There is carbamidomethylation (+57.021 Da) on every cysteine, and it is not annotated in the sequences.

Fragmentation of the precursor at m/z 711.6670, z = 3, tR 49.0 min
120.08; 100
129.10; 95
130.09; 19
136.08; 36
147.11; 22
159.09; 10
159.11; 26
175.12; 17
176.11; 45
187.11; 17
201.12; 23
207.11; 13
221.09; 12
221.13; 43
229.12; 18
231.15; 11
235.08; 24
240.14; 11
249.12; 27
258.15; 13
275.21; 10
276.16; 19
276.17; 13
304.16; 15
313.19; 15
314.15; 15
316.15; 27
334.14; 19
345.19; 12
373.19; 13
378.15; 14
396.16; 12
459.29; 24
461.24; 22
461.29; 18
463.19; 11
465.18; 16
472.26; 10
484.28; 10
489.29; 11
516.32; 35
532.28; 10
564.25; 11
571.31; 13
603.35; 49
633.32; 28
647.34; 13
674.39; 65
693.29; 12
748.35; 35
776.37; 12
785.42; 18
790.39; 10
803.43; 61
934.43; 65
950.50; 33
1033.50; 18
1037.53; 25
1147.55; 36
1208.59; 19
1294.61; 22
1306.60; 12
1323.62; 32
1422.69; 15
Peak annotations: 147.11 = y1 +K | 275.21 = y2 +K | 459.29 = y4 +PS | 516.32 = y5 +G | 603.35 = y6 +S | 674.39 = y7 +A | 803.43 = y8 +E | 950.50 = y9 +F | 1037.53 = y10 +S | 1208.59 = y12 +GN | 1323.62 = y13 +D | 1422.69 = y14 +V | 776.37 = y15²⁺ +E | 249.12 = b2 +FT | 396.16 = b3 +M(+15.99) | 129.10 = y1-H2O | 130.09 = y1-NH3 | 785.42 = y8-H2O | 1306.60 = y13-NH3 | 934.43 = y18-NH3²⁺ | 378.15 = b3-H2O | 465.18 = b4-H2O | 564.25 = b5-H2O | 693.29 = b6-H2O | 221.13 = a2 | 159.11 = internal SV-CO | 187.11 = internal SV | 201.12 = internal VE-CO | 229.12 = internal VE | 235.08 = internal M(+15.99)S | 313.19 = internal PSK | 316.15 = internal SVE | 334.14 = internal M(+15.99)SV | 463.19 = internal M(+15.99)SVE | 120.08 = immonium F
Match: FTM(+15.99)SVEVDGNSFEASGPSKK
Match probability: 99%
Close rivals: none in contention
Modified residues: oxidation on M3; Error: +2.8 ppm; Explained intensity: 67%; Cleavages seen: 15 of 19; Protein match: Interleukin enhancer-binding factor 3 (ILF3, Q12906); Location: 432-451; Species: Homo sapiens; Measured neutral mass: 2131.979 Da

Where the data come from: Source species: Homo sapiens. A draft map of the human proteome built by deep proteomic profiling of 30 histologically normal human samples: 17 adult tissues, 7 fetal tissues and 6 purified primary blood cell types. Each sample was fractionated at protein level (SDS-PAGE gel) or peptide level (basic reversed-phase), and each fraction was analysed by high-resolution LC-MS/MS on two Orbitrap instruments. Fragmentation by HCD.